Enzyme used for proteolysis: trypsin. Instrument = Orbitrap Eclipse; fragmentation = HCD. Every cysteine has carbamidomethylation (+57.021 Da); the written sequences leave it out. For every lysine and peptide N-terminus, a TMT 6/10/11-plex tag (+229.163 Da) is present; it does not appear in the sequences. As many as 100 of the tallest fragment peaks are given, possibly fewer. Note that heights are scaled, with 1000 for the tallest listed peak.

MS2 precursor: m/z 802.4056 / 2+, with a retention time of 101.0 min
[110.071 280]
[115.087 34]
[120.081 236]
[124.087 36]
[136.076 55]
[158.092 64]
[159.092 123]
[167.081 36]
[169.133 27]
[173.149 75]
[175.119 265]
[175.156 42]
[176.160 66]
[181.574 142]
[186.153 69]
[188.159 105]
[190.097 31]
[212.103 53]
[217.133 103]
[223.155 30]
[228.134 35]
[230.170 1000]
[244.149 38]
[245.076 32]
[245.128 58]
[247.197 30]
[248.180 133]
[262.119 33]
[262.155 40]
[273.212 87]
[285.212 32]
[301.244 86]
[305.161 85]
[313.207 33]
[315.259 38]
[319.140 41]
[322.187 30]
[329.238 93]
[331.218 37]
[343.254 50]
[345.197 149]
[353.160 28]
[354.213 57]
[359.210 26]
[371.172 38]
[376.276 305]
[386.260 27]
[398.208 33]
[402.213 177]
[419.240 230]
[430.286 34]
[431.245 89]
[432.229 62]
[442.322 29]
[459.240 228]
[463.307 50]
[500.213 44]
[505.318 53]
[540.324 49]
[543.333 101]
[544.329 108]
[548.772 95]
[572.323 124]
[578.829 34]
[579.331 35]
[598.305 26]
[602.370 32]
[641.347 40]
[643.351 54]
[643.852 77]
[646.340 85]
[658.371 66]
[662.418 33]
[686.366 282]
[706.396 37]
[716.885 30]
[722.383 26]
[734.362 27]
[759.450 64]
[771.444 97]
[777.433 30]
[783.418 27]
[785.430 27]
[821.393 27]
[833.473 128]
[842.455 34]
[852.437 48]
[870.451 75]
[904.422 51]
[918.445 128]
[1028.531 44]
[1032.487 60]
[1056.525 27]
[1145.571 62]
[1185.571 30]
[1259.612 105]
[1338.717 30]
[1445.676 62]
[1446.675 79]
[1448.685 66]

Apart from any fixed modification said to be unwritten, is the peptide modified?
Yes. Modification list: deamidation on N1.

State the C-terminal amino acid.
R = arginine.

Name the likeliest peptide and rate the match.
- N(deam)NLNPSWEPFR (high, 99%)

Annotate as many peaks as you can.
120.081 is imm(F); 158.092 is y(1)-NH3; 159.092 is imm(W); 175.119 is y(1); 230.170 is cleaved tag; 305.161 is y(2)-NH3; 322.187 is y(2); 345.197 is b(1); 353.160 is int(PSW-H2O); 371.172 is int(PSW); 402.213 is y(3)-NH3; 419.240 is y(3); 431.245 is a(2); 459.240 is b(2); 500.213 is int(PSWE); 544.329 is a(3); 572.323 is b(3); 658.371 is a(4); 686.366 is b(4); 734.362 is y(5); 783.418 is b(5); 821.393 is y(6); 842.455 is a(6); 852.437 is b(6)-H2O; 870.451 is b(6); 918.445 is y(7); 1028.531 is a(7); 1032.487 is y(8); 1056.525 is b(7); 1145.571 is y(9); 1185.571 is b(8); 1259.612 is y(10)